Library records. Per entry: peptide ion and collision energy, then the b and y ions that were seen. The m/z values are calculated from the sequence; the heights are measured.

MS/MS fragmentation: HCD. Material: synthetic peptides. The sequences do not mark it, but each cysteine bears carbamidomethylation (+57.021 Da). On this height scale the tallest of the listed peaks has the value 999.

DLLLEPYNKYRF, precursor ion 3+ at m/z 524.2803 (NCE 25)
pic 229.12 intensité 300 = b2+ / pic 342.20 intensité 90 = b3+ / pic 485.25 intensité 20 = y3+ / pic 494.26 intensité 380 = y7++ / pic 558.78 intensité 180 = y8++ / pic 615.32 intensité 609 = y9++ /
pic 671.86 intensité 999 = y10++ / pic 727.39 intensité 10 = y5+ / pic 987.50 intensité 80 = y7+ / pic 1116.55 intensité 10 = y8+

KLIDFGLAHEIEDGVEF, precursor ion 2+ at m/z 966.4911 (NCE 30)
pic 166.09 intensité 100 = y1+ / pic 242.19 intensité 130 = b2+ / pic 295.13 intensité 150 = y2+ / pic 355.27 intensité 180 = b3+ / pic 394.20 intensité 20 = y3+ / pic 451.22 intensité 40 = y4+ /
pic 470.30 intensité 320 = b4+ / pic 498.29 intensité 120 = b9++ / pic 562.81 intensité 460 = b10++ / pic 566.25 intensité 30 = y5+ / pic 617.37 intensité 100 = b5+ / pic 619.35 intensité 200 = b11++ /
pic 674.39 intensité 40 = b6+ / pic 683.87 intensité 230 = b12++ / pic 695.29 intensité 70 = y6+ / pic 741.39 intensité 430 = b13++ / pic 769.90 intensité 999 = b14++ / pic 787.47 intensité 140 = b7+ /
pic 808.37 intensité 30 = y7+ / pic 819.43 intensité 609 = b15++ / pic 858.51 intensité 160 = b8+ / pic 883.95 intensité 480 = b16++ / pic 995.57 intensité 130 = b9+ / pic 1074.47 intensité 70 = y9+ /
pic 1124.61 intensité 150 = b10+ / pic 1145.51 intensité 40 = y10+ / pic 1237.69 intensité 120 = b11+ / pic 1315.62 intensité 30 = y12+ / pic 1366.74 intensité 30 = b12+

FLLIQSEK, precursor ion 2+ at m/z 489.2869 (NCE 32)
pic 147.11 intensité 40 = y1+ / pic 261.16 intensité 340 = b2+ / pic 276.16 intensité 30 = y2+ / pic 363.19 intensité 240 = y3+ / pic 374.24 intensité 40 = b3+ / pic 491.25 intensité 250 = y4+ /
pic 604.33 intensité 400 = y5+ / pic 717.41 intensité 999 = y6+ / pic 830.50 intensité 220 = y7+

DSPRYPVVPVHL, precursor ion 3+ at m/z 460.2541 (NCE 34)
pic 132.10 intensité 40 = y1+ / pic 203.07 intensité 130 = b2+ / pic 233.14 intensité 120 = y4++ / pic 269.16 intensité 999 = y2+ / pic 310.15 intensité 60 = b5++ / pic 358.67 intensité 160 = b6++ /
pic 368.23 intensité 80 = y3+ / pic 380.74 intensité 10 = y7++ / pic 408.21 intensité 20 = b7++ / pic 456.22 intensité 120 = b4+ / pic 465.28 intensité 579 = y4+ / pic 564.35 intensité 200 = y5+ /
pic 588.85 intensité 140 = y10++ / pic 619.28 intensité 340 = b5+ / pic 663.42 intensité 20 = y6+ / pic 815.40 intensité 330 = b7+ / pic 914.47 intensité 20 = b8+

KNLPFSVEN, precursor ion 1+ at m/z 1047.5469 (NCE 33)
pic 243.15 intensité 80 = b2+ / pic 262.10 intensité 100 = y2+ / pic 356.23 intensité 300 = b3+ / pic 361.17 intensité 30 = y3+ / pic 448.20 intensité 80 = y4+ / pic 453.28 intensité 40 = b4+ /
pic 595.27 intensité 30 = y5+ / pic 600.35 intensité 180 = b5+ / pic 687.38 intensité 130 = b6+ / pic 692.33 intensité 999 = y6+ / pic 786.45 intensité 300 = b7+ / pic 805.41 intensité 180 = y7+ /
pic 915.49 intensité 170 = b8+

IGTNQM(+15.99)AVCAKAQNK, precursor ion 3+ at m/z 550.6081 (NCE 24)
pic 171.11 intensité 127 = b2+ / pic 272.16 intensité 73 = b3+ / pic 386.20 intensité 36 = b4+ / pic 410.21 intensité 127 = y7++ / pic 459.74 intensité 36 = y8++ / pic 460.25 intensité 73 = y4+ /
pic 495.26 intensité 109 = y9++ / pic 514.26 intensité 36 = b5+ / pic 568.78 intensité 254 = y10++ / pic 632.81 intensité 182 = y11++ / pic 659.38 intensité 36 = y6+ / pic 689.83 intensité 309 = y12++ /
pic 695.33 intensité 18 = b13++ / pic 732.33 intensité 54 = b7+ / pic 740.36 intensité 345 = y13++ / pic 752.36 intensité 36 = b14++ / pic 768.87 intensité 999 = y14++ / pic 819.41 intensité 109 = y7+

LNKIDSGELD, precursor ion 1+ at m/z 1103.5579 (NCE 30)
pic 228.13 intensité 160 = b2+ / pic 356.23 intensité 559 = b3+ / pic 469.31 intensité 999 = b4+ / pic 584.34 intensité 689 = b5+ / pic 671.37 intensité 330 = b6+ / pic 728.39 intensité 220 = b7+ /
pic 857.44 intensité 729 = b8+ / pic 876.43 intensité 370 = y8+ / pic 970.52 intensité 470 = b9+

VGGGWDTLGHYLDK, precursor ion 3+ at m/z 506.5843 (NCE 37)
pic 136.07 intensité 280 = Y immonium / pic 147.11 intensité 529 = y1+ / pic 157.10 intensité 460 = b2+ / pic 214.12 intensité 70 = b3+ / pic 262.14 intensité 719 = y2+ / pic 271.14 intensité 10 = b4+ /
pic 338.18 intensité 20 = y5++ / pic 366.69 intensité 50 = y6++ / pic 375.22 intensité 320 = y3+ / pic 423.23 intensité 60 = y7++ / pic 473.75 intensité 60 = y8++ / pic 531.27 intensité 110 = y9++ /
pic 538.29 intensité 629 = y4+ / pic 652.82 intensité 20 = y11++ / pic 675.35 intensité 330 = y5+ / pic 709.84 intensité 70 = y13++ / pic 732.37 intensité 999 = y6+ / pic 845.45 intensité 390 = y7+ /
pic 946.50 intensité 500 = y8+ / pic 1061.53 intensité 639 = y9+

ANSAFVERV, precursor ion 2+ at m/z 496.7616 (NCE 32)
pic 186.09 intensité 310 = b2+ / pic 273.12 intensité 150 = b3+ / pic 274.19 intensité 90 = y2+ / pic 325.19 intensité 40 = y5++ / pic 344.16 intensité 20 = b4+ / pic 403.23 intensité 260 = y3+ /
pic 502.30 intensité 509 = y4+ / pic 649.37 intensité 999 = y5+ / pic 720.40 intensité 390 = y6+ / pic 807.44 intensité 679 = y7+ / pic 921.48 intensité 30 = y8+

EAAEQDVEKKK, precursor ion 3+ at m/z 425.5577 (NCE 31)
pic 147.11 intensité 337 = y1+ / pic 201.09 intensité 375 = b2+ / pic 272.12 intensité 25 = b3+ / pic 275.21 intensité 187 = y2+ / pic 316.21 intensité 187 = y5++ / pic 373.72 intensité 187 = y6++ /
pic 403.30 intensité 187 = y3+ / pic 437.75 intensité 562 = y7++ / pic 502.27 intensité 712 = y8++ / pic 532.35 intensité 237 = y4+ / pic 537.79 intensité 999 = y9++ / pic 573.31 intensité 137 = y10++ /
pic 631.41 intensité 187 = y5+ / pic 746.44 intensité 325 = y6+ / pic 874.50 intensité 137 = y7+

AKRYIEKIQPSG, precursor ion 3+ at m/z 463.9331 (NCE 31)
pic 163.07 intensité 320 = y2+ / pic 178.62 intensité 20 = b3++ / pic 200.14 intensité 40 = b2+ / pic 260.12 intensité 999 = y3+ / pic 316.70 intensité 100 = b5++ / pic 356.24 intensité 130 = b3+ /
pic 381.22 intensité 140 = b6++ / pic 388.18 intensité 30 = y4+ / pic 445.27 intensité 410 = b7++ / pic 501.81 intensité 519 = b8++ / pic 519.30 intensité 140 = b4+ / pic 565.84 intensité 639 = b9++ /
pic 595.83 intensité 100 = y10++ / pic 614.36 intensité 50 = b10++ / pic 629.36 intensité 80 = y6+ / pic 632.39 intensité 220 = b5+ / pic 657.88 intensité 40 = b11++ / pic 659.88 intensité 80 = y11++ /
pic 758.40 intensité 70 = y7+ / pic 761.43 intensité 639 = b6+ / pic 871.49 intensité 40 = y8+ / pic 889.53 intensité 310 = b7+ / pic 1002.61 intensité 80 = b8+ / pic 1130.67 intensité 20 = b9+

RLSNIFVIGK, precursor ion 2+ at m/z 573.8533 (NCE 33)
pic 147.11 intensité 210 = y1+ / pic 204.13 intensité 839 = y2+ / pic 292.68 intensité 40 = b5++ / pic 317.22 intensité 410 = y3+ / pic 366.21 intensité 150 = b6++ / pic 415.75 intensité 60 = b7++ /
pic 416.29 intensité 70 = y4+ / pic 471.27 intensité 120 = b4+ / pic 563.36 intensité 30 = y5+ / pic 584.35 intensité 639 = b5+ / pic 731.42 intensité 709 = b6+ / pic 830.49 intensité 999 = b7+ /
pic 943.57 intensité 390 = b8+ / pic 1000.59 intensité 180 = b9+